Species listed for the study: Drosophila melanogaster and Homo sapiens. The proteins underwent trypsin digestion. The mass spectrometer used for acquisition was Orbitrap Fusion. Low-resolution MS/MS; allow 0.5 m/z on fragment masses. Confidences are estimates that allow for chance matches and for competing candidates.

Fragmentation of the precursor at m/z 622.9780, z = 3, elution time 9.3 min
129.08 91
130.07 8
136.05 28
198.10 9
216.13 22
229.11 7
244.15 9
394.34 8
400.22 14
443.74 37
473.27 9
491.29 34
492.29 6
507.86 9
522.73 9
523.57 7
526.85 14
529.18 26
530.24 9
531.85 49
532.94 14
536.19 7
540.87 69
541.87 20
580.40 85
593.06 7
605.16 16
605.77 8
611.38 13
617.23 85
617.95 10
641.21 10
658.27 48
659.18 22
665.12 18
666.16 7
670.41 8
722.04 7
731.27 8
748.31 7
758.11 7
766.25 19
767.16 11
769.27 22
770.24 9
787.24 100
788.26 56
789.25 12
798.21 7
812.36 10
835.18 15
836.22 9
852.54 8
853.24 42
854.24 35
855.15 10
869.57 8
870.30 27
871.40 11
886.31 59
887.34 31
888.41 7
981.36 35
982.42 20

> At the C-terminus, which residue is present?
Lysine (K)

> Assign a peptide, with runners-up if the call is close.
YSREETSKVEEERPK - 0.99

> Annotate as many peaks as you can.
129.08 → y1-H2O
136.05 → imm Y
244.15 → y2
394.34 → y6^2+
400.22 → y3
443.74 → y7^2+
491.29 → b8^2+
507.86 → y8^2+
529.18 → y4
530.24 → y4 13C
531.85 → b9-H2O^2+
536.19 → b4
540.87 → b9^2+
605.16 → b10^2+
617.23 → p-H2O^3+
641.21 → y5-NH3
658.27 → y5
659.18 → y5 13C
665.12 → b5
731.27 → y12^2+
748.31 → b6-H2O
766.25 → b6
767.16 → b6 13C
769.27 → y6-H2O
787.24 → y6
788.26 → y6 13C
812.36 → b13^2+
852.54 → y14^2+
853.24 → b7
886.31 → y7
887.34 → y7 13C
981.36 → b8
982.42 → b8 13C

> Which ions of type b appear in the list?
b4, b5, b6, b7, b8, b9, b10 and b13.

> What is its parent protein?
Eukaryotic initiation factor 4B (eIF4B, Q7PLL3, Drosophila melanogaster), residues 261 to 275.

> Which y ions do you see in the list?
y2, y3, y4, y5, y6, y7, y8, y12 and y14.